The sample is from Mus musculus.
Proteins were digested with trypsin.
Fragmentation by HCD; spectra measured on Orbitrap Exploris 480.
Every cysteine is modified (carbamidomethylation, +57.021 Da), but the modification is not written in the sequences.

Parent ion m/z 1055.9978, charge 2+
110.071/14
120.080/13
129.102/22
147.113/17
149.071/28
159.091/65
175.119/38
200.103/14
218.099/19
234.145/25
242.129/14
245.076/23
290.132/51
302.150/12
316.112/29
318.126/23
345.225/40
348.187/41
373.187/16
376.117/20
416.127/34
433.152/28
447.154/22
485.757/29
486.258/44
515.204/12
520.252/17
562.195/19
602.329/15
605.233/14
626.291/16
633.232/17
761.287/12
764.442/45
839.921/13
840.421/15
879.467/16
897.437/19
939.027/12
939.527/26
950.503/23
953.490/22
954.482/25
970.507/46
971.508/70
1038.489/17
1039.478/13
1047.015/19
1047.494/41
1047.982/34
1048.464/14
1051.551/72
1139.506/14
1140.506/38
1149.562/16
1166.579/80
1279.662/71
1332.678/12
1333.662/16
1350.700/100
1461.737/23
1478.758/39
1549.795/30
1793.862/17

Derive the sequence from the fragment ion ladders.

The neutral mass calculated from the precursor m/z 1055.9978 and charge 2+ is 2109.981 Da.

y ions in order from the C-terminus, measured from water plus a proton (19.018):
y1 147.113: +128.095 = K
y2 234.145: +87.032 = S
y3 348.187: +114.042 = N
y(n) 764.442: +416.255 = an unread stretch
y(n) 879.467: +115.025 = D
y(n) 950.503: +71.036 = A
y(n) 1051.551: +101.048 = T
y(n) 1166.579: +115.028 = D
y(n) 1279.662: +113.083 = L/I
y(n) 1350.700: +71.038 = A
y(n) 1478.758: +128.058 = Q
y(n) 1549.795: +71.037 = A
y(n) 1793.862: +244.067 = possibly D + E
Difference between MH+ and the last y ion: 317.13 = possibly M + W

Take a proton (1.007) as the start and read the b series from the N-terminus:
b2 318.126: +317.119 = possibly M + W
b3 433.152: +115.026 = D
b4 562.195: +129.043 = E
b5 633.232: +71.037 = A
b6 761.287: +128.055 = Q

What the steps support is [317.119 Da]DEAQALDTAD[416.255 Da]NSK; they leave the rest open. L is written for L/I.

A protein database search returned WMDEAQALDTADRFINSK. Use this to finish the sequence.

- WM: calculated 317.120, observed 317.119
- RFI: calculated 416.254, observed 416.255
The peptide's calculated mass is 2109.979 Da.

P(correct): 99%
Assignments: 120.080 = imm(F), 129.102 = y1-18, 147.113 = y1, 159.091 = imm(W), 200.103 = AQ internal, 234.145 = y2, 245.076 = DE internal, 290.132 = a2, 316.112 = DEA internal, 318.126 = b2, 348.187 = y3, 376.117 = MDE internal, 433.152 = b3, 447.154 = MDEA internal, 562.195 = b4, 605.233 = a5, 633.232 = b5, 761.287 = b6, 764.442 = y6, 839.921 = y15^2, 840.421 = y15^2 iso1, 879.467 = y7, 897.437 = y16^2, 950.503 = y8, 1051.551 = y9, 1149.562 = y10-17, 1166.579 = y10, 1279.662 = y11, 1332.678 = y12-18, 1333.662 = y12-17, 1350.700 = y12, 1461.737 = y13-17, 1478.758 = y13, 1549.795 = y14, 1793.862 = y16